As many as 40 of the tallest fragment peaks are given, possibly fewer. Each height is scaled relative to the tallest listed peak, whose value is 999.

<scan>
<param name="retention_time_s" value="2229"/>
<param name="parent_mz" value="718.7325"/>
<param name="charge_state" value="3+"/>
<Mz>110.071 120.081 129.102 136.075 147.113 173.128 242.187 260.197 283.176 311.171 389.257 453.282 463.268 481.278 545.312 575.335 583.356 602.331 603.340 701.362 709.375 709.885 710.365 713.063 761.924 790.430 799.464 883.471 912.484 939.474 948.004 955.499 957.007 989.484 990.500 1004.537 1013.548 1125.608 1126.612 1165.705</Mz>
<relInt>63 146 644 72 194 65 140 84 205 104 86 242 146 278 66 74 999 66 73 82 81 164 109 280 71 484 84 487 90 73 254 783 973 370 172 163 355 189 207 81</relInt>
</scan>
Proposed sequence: KLFWGNQDPIRPVSQGALK 99%
PTMs: none
Precursor error: +0.5 ppm
Ion assignments:
imm(F) 120.081
y(1)-H2O 129.102
y(1) 147.113
b(2) 242.187
y(2) 260.197
b(3) 389.257
b(4) 575.335
y(11)^2+ 583.356
y(6) 603.340
parent-NH3^3+ 713.063
y(14)^2+ 761.924
y(15)^2+ 790.430
y(8) 799.464
y(16)^2+ 883.471
b(16)^2+ 912.484
b(17)^2+ 948.004
y(17)^2+ 957.007
b(8) 989.484
b(18)^2+ 1004.537
y(18)^2+ 1013.548
y(11) 1165.705

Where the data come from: The sample: run type: standard. Fragmentation by HCD. The peptides are synthetic standards.